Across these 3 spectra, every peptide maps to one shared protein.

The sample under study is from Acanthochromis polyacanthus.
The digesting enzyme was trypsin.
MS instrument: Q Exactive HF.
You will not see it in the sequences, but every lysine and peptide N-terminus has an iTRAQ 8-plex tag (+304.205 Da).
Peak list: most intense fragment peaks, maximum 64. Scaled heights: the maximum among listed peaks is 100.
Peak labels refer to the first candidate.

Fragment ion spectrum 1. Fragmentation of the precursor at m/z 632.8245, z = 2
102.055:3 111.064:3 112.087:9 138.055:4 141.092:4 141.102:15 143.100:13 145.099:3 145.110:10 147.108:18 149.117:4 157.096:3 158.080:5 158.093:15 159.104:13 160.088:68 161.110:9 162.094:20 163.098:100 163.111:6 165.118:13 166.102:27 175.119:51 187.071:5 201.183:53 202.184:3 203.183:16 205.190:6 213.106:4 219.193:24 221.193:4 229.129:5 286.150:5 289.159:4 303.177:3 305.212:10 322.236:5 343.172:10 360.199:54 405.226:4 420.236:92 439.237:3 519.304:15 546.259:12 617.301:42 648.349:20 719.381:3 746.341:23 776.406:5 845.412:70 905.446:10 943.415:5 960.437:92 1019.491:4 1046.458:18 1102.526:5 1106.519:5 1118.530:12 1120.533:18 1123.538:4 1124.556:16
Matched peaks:
- y1 +R, 175.119
- y3 +GA, 303.177
- y4 +G, 360.199
- y6 +GE, 546.259
- y7 +A, 617.301
- y8 +E, 746.341
- y9 +V, 845.412
- b1 +D, 420.236
- b2 +V, 519.304
- b3 +E, 648.349
- b4 +A, 719.381
- b5 +G, 776.406
- b6 +E, 905.446
- b8 +GG, 1019.491
- y1-NH3, 158.093
- y2-NH3, 229.129
- y3-NH3, 286.150
- y4-NH3, 343.172
- Imm-E, 102.055
- Imm-R-NH3, 112.087
- cleaved tag, 305.212
ID: DVEAGEGGAR - confident

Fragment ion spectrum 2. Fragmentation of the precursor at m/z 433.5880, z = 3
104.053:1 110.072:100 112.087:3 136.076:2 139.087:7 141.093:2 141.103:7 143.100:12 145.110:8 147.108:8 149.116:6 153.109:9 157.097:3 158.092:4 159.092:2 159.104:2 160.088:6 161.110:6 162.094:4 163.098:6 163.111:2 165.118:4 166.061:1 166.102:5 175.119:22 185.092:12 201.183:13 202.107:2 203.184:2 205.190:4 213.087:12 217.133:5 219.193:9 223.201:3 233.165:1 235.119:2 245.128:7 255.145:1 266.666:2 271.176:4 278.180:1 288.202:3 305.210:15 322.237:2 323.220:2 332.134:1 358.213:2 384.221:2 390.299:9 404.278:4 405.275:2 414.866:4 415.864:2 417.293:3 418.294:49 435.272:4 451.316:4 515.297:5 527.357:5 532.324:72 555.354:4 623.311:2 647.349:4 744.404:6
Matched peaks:
- y1 +R, 175.119
- y2 +L, 288.202
- y3 +F, 435.272
- y4 +P, 532.324
- y4(2+), 266.666
- y5 +D, 647.349
- y6 +P, 744.404
- b1 +L, 418.294
- b2 +H, 555.354
- b2(2+), 278.180
- b4(2+) +PD, 384.221
- y1-NH3, 158.092
- y2-NH3, 271.176
- y4-NH3, 515.297
- a1, 390.299
- a2, 527.357
- internal PD-CO, 185.092
- internal PD, 213.087
- internal PF-CO, 217.133
- internal HP, 235.119
- internal PF, 245.128
- internal PFL, 358.213
- Imm-H, 110.072
- Imm-R-NH3, 112.087
ID: LHPDPFLR - confident

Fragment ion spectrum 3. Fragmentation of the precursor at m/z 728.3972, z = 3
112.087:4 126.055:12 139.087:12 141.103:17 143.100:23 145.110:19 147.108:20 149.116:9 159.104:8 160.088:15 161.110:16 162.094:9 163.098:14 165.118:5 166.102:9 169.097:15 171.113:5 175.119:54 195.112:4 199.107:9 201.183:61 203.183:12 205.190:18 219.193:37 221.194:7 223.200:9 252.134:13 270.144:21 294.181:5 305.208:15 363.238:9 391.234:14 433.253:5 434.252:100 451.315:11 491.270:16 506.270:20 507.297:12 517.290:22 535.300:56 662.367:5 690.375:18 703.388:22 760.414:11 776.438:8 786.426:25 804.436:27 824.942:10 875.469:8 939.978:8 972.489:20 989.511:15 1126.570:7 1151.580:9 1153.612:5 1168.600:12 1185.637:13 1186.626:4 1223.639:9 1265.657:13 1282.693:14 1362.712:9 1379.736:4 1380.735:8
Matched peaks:
- y1 +R, 175.119
- y4 +PAY, 506.270
- y5 +R, 662.367
- y8 +PTE, 989.511
- y10 +PV, 1185.637
- y11 +P, 1282.693
- y12 +P, 1379.736
- y12(2+), 690.375
- y15(2+) +PAT, 824.942
- y16(2+) +T, 875.469
- b1 +E, 434.252
- b2 +T, 535.300
- b4 +PA, 703.388
- b5 +T, 804.436
- y8-NH3, 972.489
- y10-NH3, 1168.600
- y11-NH3, 1265.657
- y12-NH3, 1362.712
- b2-H2O, 517.290
- b5-H2O, 786.426
- a5, 776.438
- internal PA-CO, 141.103
- internal PA, 169.097
- internal TP-CO, 171.113
- internal PP, 195.112
- internal TP, 199.107
- internal TPA-H2O, 252.134
- internal TPA, 270.144
- internal PPV, 294.181
- internal PPPV, 391.234
- Imm-R-NH3, 112.087
ID: ETPATPPPVPTERPAYR - confident

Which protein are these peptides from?
Dmx-like 2 (A0A3Q1G2Q7).